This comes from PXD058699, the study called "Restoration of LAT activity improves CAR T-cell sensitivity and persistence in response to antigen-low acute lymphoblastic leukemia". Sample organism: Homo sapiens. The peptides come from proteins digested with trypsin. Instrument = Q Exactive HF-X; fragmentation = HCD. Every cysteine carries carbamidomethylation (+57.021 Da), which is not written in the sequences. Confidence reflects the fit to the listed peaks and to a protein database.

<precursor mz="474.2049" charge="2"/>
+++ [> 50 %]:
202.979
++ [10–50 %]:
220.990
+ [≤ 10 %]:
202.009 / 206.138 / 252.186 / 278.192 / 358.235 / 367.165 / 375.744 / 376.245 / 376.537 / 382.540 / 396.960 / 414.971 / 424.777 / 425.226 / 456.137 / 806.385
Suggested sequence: unassigned
Neutral mass: 946.395 Da